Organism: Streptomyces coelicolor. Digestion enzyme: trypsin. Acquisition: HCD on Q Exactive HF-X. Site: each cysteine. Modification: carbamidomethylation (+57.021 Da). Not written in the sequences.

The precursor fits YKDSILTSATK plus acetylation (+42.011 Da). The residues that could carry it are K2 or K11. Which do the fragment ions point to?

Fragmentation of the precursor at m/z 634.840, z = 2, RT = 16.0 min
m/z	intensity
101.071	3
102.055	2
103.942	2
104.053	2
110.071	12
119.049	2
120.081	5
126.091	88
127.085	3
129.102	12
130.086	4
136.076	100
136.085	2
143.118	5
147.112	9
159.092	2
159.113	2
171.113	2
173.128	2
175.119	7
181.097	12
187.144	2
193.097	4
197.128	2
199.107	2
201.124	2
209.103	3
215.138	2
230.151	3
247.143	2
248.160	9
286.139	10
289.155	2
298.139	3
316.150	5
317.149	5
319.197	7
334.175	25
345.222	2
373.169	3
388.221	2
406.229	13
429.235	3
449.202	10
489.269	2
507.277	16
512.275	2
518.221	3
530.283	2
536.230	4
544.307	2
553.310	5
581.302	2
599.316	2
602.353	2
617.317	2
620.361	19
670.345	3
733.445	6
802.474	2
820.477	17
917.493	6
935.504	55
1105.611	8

The peptide is YK(ac)DSILTSATK; the site is K2. Ion evidence (b(2) at 334.175, y(6) at 620.361 and y(9) at 935.504) fits K2, not K11.

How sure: very strong, 99%
Fragment matches:
136.076,imm. Y
126.091,imm. K(ac)-17
935.504,y(9)
334.175,b(2)
620.361,y(6)
820.477,y(8)
507.277,y(5)
406.229,y(4)
129.102,y(1)-18
286.139,int. K(ac)D
449.202,b(3)
248.160,y(2)
147.112,y(1)
1105.611,y(10)
319.197,y(3)
733.445,y(7)
917.493,y(9)-18
553.310,y(10)^2+
316.150,int. DSI
317.149,b(2)-17
143.118,imm. K(ac)
130.086,y(1)-17
536.230,b(4)
429.235,int. DSIL
298.139,int. DSI-18
373.169,int. K(ac)DS
518.221,b(4)-18
230.151,y(2)-18
215.138,int. LT
173.128,int. SI-28
489.269,y(5)-18
201.124,int. SI
544.307,y(10)-18^2+
197.128,int. LT-18
602.353,y(6)-18
187.144,int. LT-28
388.221,y(4)-18